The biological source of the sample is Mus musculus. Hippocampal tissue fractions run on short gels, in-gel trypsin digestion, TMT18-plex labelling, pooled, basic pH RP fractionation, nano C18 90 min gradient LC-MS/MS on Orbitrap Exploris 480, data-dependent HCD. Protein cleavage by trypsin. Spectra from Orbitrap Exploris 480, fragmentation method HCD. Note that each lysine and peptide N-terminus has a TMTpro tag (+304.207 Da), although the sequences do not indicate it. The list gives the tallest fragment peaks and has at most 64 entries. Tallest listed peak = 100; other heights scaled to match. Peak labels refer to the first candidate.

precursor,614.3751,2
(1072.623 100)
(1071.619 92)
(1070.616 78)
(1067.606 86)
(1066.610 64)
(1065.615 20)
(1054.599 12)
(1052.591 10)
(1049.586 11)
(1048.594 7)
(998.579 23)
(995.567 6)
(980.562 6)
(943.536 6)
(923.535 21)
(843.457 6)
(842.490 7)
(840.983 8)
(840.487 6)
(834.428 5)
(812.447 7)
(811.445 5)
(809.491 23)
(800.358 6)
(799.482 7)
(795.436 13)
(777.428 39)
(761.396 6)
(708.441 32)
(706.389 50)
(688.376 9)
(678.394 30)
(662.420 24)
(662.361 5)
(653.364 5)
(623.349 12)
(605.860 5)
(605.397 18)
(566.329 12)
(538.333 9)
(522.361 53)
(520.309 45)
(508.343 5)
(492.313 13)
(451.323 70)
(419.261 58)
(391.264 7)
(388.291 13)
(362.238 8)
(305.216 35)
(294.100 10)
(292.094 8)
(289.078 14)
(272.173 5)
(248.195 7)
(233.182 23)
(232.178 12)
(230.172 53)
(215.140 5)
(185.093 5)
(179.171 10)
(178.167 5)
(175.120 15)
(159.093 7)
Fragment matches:
- 451.323: y1
- 508.343: y2
- 605.397: y3
- 662.420: y4
- 809.491: y5
- 362.238: b1
- 419.261: b2
- 566.329: b3
- 623.349: b4
- 777.428: b6
- 391.264: a2
- 538.333: a3
- 605.860: precursor-NH3²⁺
- 305.216: intact tag
Call: GGFGPGK
Confidence: 99%
Modifications: only the fixed ones
Formula: C44[13C]14H92N10[15N]4O14
Error: +7.2 ppm
Intensity explained: 24%
Bonds covered: 6 of 6
Observed mass: 1226.736 Da
Residues whose order the peaks leave open: none